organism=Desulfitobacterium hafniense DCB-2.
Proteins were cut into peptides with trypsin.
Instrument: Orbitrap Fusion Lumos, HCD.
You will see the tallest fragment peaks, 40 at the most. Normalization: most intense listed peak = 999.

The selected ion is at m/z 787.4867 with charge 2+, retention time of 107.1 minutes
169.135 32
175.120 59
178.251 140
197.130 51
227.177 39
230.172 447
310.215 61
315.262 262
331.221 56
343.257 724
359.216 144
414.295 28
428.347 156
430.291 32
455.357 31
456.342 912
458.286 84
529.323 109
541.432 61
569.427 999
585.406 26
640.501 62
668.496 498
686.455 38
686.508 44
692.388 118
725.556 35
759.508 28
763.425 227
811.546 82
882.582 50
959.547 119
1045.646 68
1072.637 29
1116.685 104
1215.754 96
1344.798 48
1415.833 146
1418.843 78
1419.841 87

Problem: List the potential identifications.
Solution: [TMT6plex]-EVAYAPVILTLR, 99%

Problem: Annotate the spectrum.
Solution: 175.120 is y(1), 230.172 is tag ion, 310.215 is internal PVI, 331.221 is a(1), 359.216 is b(1), 430.291 is a(2), 458.286 is b(2), 529.323 is b(3), 692.388 is b(4), 763.425 is b(5), 811.546 is y(7), 882.582 is y(8), 959.547 is b(7), 1045.646 is y(9), 1072.637 is b(8), 1116.685 is y(10), 1215.754 is y(11)

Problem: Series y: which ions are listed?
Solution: y1, y7, y8, y9, y10 and y11.